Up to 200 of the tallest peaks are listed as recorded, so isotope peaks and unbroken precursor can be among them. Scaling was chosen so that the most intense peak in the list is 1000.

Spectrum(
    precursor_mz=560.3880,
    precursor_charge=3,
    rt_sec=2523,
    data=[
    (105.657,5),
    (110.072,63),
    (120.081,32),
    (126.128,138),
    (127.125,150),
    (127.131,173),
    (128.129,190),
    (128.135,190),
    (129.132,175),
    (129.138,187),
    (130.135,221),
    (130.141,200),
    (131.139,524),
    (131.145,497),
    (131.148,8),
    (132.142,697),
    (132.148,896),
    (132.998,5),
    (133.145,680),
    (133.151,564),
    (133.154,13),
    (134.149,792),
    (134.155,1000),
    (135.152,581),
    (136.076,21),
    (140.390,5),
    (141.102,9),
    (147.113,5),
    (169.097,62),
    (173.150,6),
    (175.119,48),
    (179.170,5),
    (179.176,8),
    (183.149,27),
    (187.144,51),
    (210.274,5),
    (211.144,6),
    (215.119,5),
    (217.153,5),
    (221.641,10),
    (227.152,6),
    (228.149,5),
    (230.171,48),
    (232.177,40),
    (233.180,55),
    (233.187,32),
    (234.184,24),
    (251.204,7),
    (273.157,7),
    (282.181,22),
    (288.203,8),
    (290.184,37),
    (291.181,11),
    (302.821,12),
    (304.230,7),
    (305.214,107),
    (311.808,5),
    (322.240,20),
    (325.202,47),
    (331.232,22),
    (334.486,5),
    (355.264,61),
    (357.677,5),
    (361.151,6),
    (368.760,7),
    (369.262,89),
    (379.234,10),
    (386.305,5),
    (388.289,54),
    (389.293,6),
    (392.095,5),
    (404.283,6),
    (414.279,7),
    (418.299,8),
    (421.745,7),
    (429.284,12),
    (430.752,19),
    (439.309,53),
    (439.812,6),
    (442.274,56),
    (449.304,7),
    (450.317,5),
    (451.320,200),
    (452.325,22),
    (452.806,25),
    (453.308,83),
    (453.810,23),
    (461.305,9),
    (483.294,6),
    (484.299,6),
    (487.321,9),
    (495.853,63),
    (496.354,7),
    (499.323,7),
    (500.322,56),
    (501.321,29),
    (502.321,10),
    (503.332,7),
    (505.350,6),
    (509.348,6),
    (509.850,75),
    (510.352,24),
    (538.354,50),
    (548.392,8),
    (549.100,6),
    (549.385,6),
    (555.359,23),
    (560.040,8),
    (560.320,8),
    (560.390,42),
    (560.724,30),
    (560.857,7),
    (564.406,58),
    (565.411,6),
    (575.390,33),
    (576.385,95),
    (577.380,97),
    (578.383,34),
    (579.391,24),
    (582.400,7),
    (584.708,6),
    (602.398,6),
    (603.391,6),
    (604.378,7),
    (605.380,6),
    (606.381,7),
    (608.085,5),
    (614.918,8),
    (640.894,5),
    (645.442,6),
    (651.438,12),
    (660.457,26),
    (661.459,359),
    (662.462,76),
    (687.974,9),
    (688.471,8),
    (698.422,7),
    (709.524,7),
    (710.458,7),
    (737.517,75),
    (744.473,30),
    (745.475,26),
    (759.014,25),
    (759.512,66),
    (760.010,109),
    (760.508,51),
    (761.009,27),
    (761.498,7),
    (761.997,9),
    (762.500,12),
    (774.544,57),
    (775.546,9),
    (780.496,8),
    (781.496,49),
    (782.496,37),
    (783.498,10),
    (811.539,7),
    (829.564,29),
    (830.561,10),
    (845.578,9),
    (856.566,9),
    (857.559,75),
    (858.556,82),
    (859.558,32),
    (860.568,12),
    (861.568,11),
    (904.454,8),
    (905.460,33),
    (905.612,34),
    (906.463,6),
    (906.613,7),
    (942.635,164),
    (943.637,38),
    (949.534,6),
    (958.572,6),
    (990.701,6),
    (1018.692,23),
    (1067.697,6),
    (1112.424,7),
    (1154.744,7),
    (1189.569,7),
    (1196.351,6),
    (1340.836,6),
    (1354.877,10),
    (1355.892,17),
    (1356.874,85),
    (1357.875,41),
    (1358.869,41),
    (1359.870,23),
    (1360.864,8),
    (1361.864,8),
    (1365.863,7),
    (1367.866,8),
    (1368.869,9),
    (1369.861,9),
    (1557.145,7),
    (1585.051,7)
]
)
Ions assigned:
134.155	reporter ion
132.148	reporter ion
134.149	reporter ion
132.142	reporter ion
133.145	reporter ion
135.152	reporter ion
133.151	reporter ion
131.139	reporter ion
131.145	reporter ion
661.459	y3
130.135	reporter ion
130.141	reporter ion
451.320	y1
128.129	reporter ion
128.135	reporter ion
129.138	reporter ion
129.132	reporter ion
127.131	reporter ion
942.635	y6
127.125	reporter ion
126.128	reporter ion
305.214	whole tag
369.262	b1++
453.308	b3++
662.462	y3 M+1
509.850	b4++
737.517	b1
564.406	y2
774.544	y4
560.390	p+++
943.637	y6 M+1
905.612	b3
560.724	p+++ M+1
510.352	b4++ M+1
1018.692	b4
453.810	b3++ M+1
331.232	y3++
452.325	y1 M+1
282.181	int. PAL
133.154	reporter ion
379.234	int. PALP
775.546	y4 M+1
845.578	y5
614.918	b6++
131.148	reporter ion
906.613	b3 M+1
709.524	a1
990.701	a4
565.411	y2 M+1
Peptide call: [TMTpro]-K[TMTpro]PALPLK[TMTpro] (high)
Modified residues: a TMTpro tag on the N-terminus, a TMTpro tag on K1 and a TMTpro tag on K7 | Chemical formula: C61[13C]21H142N12[15N]6O17 | Monoisotopic mass: 1678.1327 Da | Matched intensity: 76% | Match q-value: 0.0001 | Source protein: CTD small phosphatase-like protein 2 (Ctdspl2, Q8BG15) | Location: 274-280 | Observed mass: 1678.142 Da | Order not fixed by the main ion series: none

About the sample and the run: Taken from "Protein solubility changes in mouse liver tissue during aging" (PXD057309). Taxonomy: Mus musculus. Liver fractions run on short gels, in-gel trypsin digestion, TMT 18-plex labelling, pooled, basic pH reverse-phase offline fractionation, nano C18 acidic LC-MS/MS (90 min) in data-dependent HCD mode. The sample: run type: fraction series; material: liver; fraction: 15. Proteins were subjected to digestion with trypsin. Acquired on Orbitrap Exploris 480 with HCD.